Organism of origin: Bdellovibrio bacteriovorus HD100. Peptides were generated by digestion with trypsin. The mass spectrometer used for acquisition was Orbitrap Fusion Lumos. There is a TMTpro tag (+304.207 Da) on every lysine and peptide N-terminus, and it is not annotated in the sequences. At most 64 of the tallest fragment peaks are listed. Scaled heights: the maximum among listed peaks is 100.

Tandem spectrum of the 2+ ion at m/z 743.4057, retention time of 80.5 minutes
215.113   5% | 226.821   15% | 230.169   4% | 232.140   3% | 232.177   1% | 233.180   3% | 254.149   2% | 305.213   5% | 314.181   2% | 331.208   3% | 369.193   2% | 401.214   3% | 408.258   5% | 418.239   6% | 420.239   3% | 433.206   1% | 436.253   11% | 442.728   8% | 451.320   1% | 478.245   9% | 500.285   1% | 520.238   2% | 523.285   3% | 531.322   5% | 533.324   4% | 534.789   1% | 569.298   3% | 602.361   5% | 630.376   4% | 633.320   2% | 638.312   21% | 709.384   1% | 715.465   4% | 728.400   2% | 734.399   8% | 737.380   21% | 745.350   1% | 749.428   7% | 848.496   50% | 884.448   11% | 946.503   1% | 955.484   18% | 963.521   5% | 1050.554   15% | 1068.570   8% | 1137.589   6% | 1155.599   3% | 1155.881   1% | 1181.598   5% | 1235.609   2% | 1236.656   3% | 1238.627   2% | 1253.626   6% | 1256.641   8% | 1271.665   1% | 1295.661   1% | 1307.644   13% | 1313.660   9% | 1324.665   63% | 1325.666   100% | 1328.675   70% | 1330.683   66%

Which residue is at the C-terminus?
Residue: arginine (R).

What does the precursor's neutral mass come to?
1484.797 Da, found by subtracting 1.00728 from the m/z and multiplying the difference by 2.

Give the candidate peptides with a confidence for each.
MSDVFALSVGR - 99%

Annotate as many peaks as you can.
y8 at 848.496, b4 at 737.380, b3 at 638.312, b6 at 955.484, y10 at 1050.554, b1 at 436.253, b5 at 884.448, p-H2O^2+ at 734.399, b7 at 1068.570, y7 at 749.428, y4 at 418.239, b8-H2O at 1137.589, tag ion at 305.213, y6 at 602.361, y9 at 963.521, a1 at 408.258, y2-NH3 at 215.113, y5 at 531.322, y4-NH3 at 401.214, b8 at 1155.599, y3 at 331.208, y2 at 232.140, b9-H2O at 1236.656, b2 at 523.285, y3-NH3 at 314.181, a4 at 709.384, internal-DVFA at 433.206, y9-NH3 at 946.503